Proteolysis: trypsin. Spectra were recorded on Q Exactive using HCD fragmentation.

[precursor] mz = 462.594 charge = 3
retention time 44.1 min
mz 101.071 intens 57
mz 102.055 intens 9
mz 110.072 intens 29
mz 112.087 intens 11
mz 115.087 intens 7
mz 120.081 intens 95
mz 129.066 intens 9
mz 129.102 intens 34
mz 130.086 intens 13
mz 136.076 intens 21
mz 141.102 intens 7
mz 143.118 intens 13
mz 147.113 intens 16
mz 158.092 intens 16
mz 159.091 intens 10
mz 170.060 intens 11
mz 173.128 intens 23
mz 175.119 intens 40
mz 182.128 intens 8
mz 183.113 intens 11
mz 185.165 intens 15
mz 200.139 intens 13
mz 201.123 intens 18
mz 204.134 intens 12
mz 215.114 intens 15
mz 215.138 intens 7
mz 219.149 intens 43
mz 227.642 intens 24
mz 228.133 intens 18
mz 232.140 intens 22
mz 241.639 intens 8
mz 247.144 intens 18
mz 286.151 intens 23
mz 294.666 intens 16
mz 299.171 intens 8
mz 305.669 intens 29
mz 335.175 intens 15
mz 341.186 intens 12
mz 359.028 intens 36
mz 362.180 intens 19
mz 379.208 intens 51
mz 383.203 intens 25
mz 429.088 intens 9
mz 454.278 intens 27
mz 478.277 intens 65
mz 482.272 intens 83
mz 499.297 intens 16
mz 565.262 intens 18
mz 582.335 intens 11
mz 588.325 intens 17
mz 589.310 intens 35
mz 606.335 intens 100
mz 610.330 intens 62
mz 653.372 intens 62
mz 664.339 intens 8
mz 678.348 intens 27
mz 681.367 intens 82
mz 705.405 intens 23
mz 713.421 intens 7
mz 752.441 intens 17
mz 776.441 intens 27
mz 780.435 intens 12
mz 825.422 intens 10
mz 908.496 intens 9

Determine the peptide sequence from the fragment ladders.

The 3+ precursor at m/z 462.594 corresponds to a neutral mass of 1384.760 Da.

y fragments, read from the C-terminus, starting with one water and one proton (19.018):
y1 175.119: +156.101 = R
y2 232.140: +57.021 = G
y3 379.208: +147.068 = F
y4 478.277: +99.069 = V
y5 606.335: +128.058 = Q
y6 705.405: +99.070 = V
y7 776.441: +71.036 = A
The whole peptide (MH+) lies 609.33 above the last y ion, matching a gap, left open

We read the b series from the N-terminus, starting from a proton (1.007):
b2 286.151: +285.144 = possibly E + R, or V + W
b3 383.203: +97.052 = P
b4 482.272: +99.069 = V
b5 610.330: +128.058 = Q
b6 681.367: +71.037 = A
b7 780.435: +99.068 = V
b8 908.496: +128.061 = Q

That gives [285.144]PVQAVQVFGR; these steps do not settle the rest.

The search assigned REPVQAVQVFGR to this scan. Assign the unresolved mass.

RE weighs 285.144, for the gap of 285.144.
The whole peptide comes to 1384.758 Da, against 1384.760 measured.

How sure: 99%
Matched peaks: 175.119 is y1; 232.140 is y2; 379.208 is y3; 478.277 is y4; 606.335 is y5; 705.405 is y6; 776.441 is y7; 286.151 is b2; 383.203 is b3; 482.272 is b4; 241.639 is b4²⁺; 610.330 is b5; 305.669 is b5²⁺; 681.367 is b6; 341.186 is b6²⁺; 780.435 is b7; 908.496 is b8; 158.092 is y1-NH3; 215.114 is y2-NH3; 362.180 is y3-NH3; 589.310 is y5-NH3; 664.339 is b6-NH3; 454.278 is a4; 582.335 is a5; 653.372 is a6; 752.441 is a7; 200.139 is int. VQ-CO; 219.149 is int. VF-CO; 228.133 is int. VQ; 247.144 is int. VF; 299.171 is int. VQA; 101.071 is immonium Q; 102.055 is immonium E; 112.087 is immonium R-NH3; 120.081 is immonium F